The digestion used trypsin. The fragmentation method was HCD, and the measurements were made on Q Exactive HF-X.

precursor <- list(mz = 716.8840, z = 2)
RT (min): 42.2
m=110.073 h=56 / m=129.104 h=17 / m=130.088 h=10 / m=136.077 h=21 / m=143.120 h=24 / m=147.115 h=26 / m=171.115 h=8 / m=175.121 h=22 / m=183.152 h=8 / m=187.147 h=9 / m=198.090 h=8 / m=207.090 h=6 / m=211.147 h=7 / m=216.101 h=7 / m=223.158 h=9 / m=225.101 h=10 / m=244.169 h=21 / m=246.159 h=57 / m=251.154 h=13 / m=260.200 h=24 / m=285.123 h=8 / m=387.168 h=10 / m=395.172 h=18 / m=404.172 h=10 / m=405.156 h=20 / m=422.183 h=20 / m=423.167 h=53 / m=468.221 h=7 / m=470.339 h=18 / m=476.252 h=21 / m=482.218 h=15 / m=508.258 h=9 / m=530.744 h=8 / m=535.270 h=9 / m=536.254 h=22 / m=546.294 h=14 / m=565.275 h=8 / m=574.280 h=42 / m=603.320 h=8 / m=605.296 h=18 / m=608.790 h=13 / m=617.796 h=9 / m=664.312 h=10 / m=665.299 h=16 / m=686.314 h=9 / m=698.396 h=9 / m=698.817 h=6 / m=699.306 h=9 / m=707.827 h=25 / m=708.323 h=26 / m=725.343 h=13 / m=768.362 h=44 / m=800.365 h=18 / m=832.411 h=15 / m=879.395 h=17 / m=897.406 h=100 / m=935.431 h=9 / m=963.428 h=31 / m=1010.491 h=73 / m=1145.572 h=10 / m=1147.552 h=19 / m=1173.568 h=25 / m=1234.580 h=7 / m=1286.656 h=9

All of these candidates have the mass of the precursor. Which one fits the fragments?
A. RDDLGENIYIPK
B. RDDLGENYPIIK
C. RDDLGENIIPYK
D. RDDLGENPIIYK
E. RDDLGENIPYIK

Option: B; peptide: RDDLGENYPIIK. Matches among the b and y ions: 6 for A, 11 for B, 5 for C, 7 for D and 8 for E.

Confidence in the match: confident
Labelled peaks: [(963.428, "b_8"), (147.115, "y_1"), (1173.568, "b_10"), (260.200, "y_2"), (136.077, "imm(Y)"), (800.365, "b_7"), (470.339, "y_4"), (129.104, "y_1-18"), (482.218, "b_8(2+)"), (387.168, "b_3"), (1145.572, "a_10"), (130.088, "y_1-17"), (935.431, "a_8"), (1286.656, "b_11"), (686.314, "b_6"), (530.744, "b_9(2+)")]